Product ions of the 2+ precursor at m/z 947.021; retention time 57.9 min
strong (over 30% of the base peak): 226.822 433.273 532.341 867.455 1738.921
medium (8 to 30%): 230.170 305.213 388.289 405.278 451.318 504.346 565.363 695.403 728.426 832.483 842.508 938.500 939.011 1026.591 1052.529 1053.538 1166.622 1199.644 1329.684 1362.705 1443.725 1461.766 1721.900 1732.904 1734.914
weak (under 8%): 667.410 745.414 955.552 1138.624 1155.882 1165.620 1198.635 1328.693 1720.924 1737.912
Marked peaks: y1 +K(+304.21) = 451.318, y2 +N = 565.363, y3 +Y = 728.426, y5 +NL = 955.552, y6 +A = 1026.591, y8 +GN(+0.98) = 1198.635, b1 +(+304.21)-Q = 433.273, b2 +V = 532.341, b3 +Y = 695.403, b5 +GN(+0.98) = 867.455, b6 +A = 938.500, b7 +N = 1052.529, b8 +L = 1165.620, b9 +Y = 1328.693, y10-NH3 = 1443.725, a1 = 405.278, a2 = 504.346, a3 = 667.410, whole tag = 305.213, b7 isotope = 1053.538
ID: (+304.21)-QVYGN(+0.98)ANLYNK(+304.21) (confidence 98%)
PTMs: a TMTpro tag on the N-terminus, deamidation on N5 and a TMTpro tag on K11
Formula: C73[13C]14H135N17[15N]4O25
Explained intensity: 48%
Backbone bonds with an ion: 9 of 10
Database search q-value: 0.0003
Stretches of unproven order: G4-N5

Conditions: For digestion, trypsin was used. Data were collected on Orbitrap Fusion Lumos.